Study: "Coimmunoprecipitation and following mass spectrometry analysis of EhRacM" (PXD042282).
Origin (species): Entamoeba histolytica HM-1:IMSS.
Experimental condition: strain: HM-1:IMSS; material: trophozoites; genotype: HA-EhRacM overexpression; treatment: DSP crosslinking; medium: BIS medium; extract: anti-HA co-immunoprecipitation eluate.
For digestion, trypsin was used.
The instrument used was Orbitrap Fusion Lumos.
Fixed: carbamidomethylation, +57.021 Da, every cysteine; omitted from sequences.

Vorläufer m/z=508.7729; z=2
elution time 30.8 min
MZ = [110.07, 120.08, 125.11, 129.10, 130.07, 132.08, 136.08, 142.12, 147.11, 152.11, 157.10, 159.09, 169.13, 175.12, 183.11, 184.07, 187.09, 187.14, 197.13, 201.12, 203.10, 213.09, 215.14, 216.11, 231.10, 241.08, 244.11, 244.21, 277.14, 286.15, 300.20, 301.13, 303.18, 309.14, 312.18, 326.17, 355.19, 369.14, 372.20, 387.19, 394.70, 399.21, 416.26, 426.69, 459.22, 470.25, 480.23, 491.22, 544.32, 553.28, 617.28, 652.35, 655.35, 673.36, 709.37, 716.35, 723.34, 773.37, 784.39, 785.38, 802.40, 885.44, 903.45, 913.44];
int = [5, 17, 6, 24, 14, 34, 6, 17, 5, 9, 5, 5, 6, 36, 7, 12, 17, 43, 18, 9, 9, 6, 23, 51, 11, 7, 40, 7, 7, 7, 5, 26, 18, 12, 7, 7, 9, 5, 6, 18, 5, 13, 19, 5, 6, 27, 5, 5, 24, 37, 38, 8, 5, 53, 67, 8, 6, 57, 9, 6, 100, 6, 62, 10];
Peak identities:
| m/z | ion |
|---|---|
| 175.12 | y1 |
| 303.18 | y2 |
| 416.26 | y3 |
| 544.32 | y4 |
| 673.36 | y5 |
| 802.40 | y6 |
| 903.45 | y7 |
| 215.14 | b2 |
| 286.15 | y2-NH3 |
| 655.35 | y5-H2O |
| 784.39 | y6-H2O |
| 785.38 | y6-NH3 |
| 885.44 | y7-H2O |
| 197.13 | b2-H2O |
| 326.17 | b3-H2O |
| 187.14 | a2 |
Leading candidate: LTEEQIQR - 0.99
PTMs: none | Formula: C42H73N13O16 | Calculated mass: 1015.5298 Da | Error: +1.4 ppm | Backbone bonds with an ion: 7 of 7 | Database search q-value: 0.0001 | From protein: Heat shock protein 70 family (EHI_001950, C4M5K9) | Neutral mass: 1015.531 Da
Probable second peptide in the scan: GWGVM(ox)ASHR/2 at m/z 508.74, with b2 244.11, b3 301.13, y2 312.18, y3 399.21, y4 470.25, y5 617.28, y6 716.35, y7 773.37